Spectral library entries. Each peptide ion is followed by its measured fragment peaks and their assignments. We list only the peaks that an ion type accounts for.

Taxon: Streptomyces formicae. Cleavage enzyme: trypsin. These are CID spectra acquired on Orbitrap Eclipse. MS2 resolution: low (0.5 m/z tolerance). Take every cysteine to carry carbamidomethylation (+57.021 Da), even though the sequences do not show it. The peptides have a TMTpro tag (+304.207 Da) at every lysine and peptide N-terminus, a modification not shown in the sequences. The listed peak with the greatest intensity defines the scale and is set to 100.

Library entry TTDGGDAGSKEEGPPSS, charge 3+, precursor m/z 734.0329
290.15, int 4 y3
387.16, int 33 y4
388.17, int 4 y4 M+1
444.18, int 19 y5
573.27, int 8 y6
611.30, int 3 y9^2+
639.99, int 12 y10^2+
702.16, int 12 y7
749.90, int 15 b10^2+
814.43, int 20 b11^2+
851.45, int 3 b6
878.98, int 68 b12^2+
907.44, int 100 b13^2+
922.46, int 7 b7
Conf.: 0.99

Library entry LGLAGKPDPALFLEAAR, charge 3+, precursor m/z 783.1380
418.29, int 2 b1
574.89, int 10 b6^2+
588.39, int 3 b3
681.06, int 56 b8^2+
729.67, int 100 b9^2+
764.96, int 3 b10^2+
844.97, int 3 y13^2+
880.54, int 2 y14^2+
965.57, int 5 y16^2+
987.60, int 32 y9
988.58, int 14 y9 M+1
1199.67, int 9 y11
1200.67, int 4 y11 M+1
Conf.: 0.99

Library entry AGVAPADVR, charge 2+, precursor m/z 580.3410
175.10, int 3 y1
257.14, int 3 y2-17
274.12, int 59 y2
376.21, int 5 b1
433.20, int 1 b2
532.28, int 6 b3
571.36, int 11 precursor-18^2+
603.35, int 9 b4
628.32, int 2 y6
784.36, int 6 y8
886.49, int 100 b7
887.55, int 7 b7 M+1
985.49, int 1 b8
Conf.: 0.99